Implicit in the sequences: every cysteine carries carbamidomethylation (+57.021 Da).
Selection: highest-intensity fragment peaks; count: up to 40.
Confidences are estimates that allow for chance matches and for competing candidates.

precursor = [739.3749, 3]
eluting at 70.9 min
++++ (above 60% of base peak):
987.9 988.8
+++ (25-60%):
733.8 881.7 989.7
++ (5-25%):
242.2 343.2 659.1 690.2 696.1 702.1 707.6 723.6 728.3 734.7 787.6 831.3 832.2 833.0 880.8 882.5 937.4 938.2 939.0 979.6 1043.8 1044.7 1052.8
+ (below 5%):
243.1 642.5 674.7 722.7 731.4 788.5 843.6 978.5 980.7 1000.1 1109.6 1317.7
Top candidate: LQTLVSEQPNKDVVEQ[Deamidated]MEK
Reliability: 0.65
Not ruled out: LQTLVSEQPN[Deamidated]KDVVEQMEK - 0.15; something unlisted - 0.20
These differ only in where the modification sits.
Neutral mass: 2215.103 Da
What each peak is, taking the likeliest candidate: 242.2 b2, 343.2 b3, 642.5 b6, 659.1 y17+++ or y11++, 696.1 y18-H2O+++ or y18-NH3+++, 723.6 y12++, 733.8 p-H2O+++, 831.3 y14++, 880.8 y15++, 937.4 y16++, 987.9 y17++, 1317.7 y11

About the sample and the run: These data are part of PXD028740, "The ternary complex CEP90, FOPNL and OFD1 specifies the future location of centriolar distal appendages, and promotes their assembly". Material from Homo sapiens was analysed. The sample: strain: HEK293 Flp-In T-REx; material: centrosome-nucleus complexes; extract: streptavidin pull-down (BioID). For digestion, trypsin was used. MS instrument: Orbitrap Fusion | fragmentation: CID. Low-resolution MS/MS; allow 0.5 m/z on fragment masses.